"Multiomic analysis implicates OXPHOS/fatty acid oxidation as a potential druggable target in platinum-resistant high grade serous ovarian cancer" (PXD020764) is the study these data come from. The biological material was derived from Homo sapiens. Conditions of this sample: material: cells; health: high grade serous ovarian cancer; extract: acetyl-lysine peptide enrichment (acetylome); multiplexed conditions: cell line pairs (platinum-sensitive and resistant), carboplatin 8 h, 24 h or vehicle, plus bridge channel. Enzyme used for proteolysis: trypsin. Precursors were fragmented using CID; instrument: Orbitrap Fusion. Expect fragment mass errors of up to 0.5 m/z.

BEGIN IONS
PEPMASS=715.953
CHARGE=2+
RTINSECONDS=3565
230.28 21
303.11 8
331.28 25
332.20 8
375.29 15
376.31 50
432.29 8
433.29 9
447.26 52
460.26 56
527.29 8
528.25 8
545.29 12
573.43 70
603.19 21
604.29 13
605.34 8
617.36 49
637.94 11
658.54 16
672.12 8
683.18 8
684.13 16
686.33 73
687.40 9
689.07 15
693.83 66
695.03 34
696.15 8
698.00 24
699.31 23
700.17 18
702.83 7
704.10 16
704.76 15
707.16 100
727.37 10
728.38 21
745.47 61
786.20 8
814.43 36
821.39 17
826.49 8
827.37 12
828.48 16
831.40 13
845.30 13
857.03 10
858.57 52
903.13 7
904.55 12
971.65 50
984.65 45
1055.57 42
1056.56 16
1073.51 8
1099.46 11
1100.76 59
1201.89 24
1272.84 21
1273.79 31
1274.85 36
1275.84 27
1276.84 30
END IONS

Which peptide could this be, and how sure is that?
[+229.1629]-TELIQK[+42.0106]AK[+229.1629]
Match probability: 99%

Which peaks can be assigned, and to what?
303.11 a1; 331.28 b1; 376.31 y1; 432.29 a2; 447.26 y2; 460.26 b2; 528.25 b7++; 545.29 a3; 573.43 b3; 617.36 y3; 686.33 b4; 687.40 b4 isotope; 707.16 prec-H2O++; 728.38 y4-NH3; 745.47 y4; 814.43 b5; 858.57 y5; 971.65 y6; 984.65 b6; 1055.57 b7; 1056.56 b7 isotope; 1100.76 y7